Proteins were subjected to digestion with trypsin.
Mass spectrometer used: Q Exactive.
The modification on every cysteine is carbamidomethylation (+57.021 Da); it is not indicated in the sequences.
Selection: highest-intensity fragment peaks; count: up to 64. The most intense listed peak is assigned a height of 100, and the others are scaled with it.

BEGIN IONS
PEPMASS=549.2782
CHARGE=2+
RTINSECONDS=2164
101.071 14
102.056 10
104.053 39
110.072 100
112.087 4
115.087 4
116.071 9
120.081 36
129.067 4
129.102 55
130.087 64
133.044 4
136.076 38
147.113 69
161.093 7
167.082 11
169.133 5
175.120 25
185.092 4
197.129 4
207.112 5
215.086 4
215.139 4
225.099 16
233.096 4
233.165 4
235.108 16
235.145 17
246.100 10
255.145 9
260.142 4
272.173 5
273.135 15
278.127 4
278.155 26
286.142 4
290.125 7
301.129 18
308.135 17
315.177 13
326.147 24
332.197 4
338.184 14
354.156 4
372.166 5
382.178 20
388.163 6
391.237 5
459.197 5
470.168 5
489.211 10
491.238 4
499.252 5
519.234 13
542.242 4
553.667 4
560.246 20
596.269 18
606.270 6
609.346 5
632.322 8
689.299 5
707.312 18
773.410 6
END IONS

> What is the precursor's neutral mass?
Take the m/z, subtract 1.00728, multiply what remains by 2, and you get 1096.542 Da.

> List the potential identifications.
TSHYAFLMK [0.99]

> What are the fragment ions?
104.053 is Imm-M, 110.072 is Imm-H, 120.081 is Imm-F, 129.102 is y1-H2O, 130.087 is y1-NH3, 136.076 is Imm-Y, 147.113 is y1, 161.093 is a2, 207.112 is internal YA-CO, 225.099 is internal SH, 235.108 is internal YA, 260.142 is y2-H2O, 273.135 is internal HY-CO, 278.155 is y2, 301.129 is internal HY, 308.135 is b3-H2O, 326.147 is b3, 332.197 is internal AFL, 354.156 is b6++, 372.166 is internal HYA, 382.178 is internal YAF, 388.163 is internal SHY, 391.237 is y3, 459.197 is internal SHYA, 489.211 is b4, 519.234 is internal HYAF, 542.242 is b5-H2O, 560.246 is b5, 609.346 is y5, 689.299 is b6-H2O, 707.312 is b6

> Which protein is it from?
Oligopeptidase F (HMPREF9195_00828, A0AA87NN43, Treponema medium), residues 79 to 87.

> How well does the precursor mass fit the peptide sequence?
With a calculated m/z of 549.2761, the error comes to +3.9 ppm.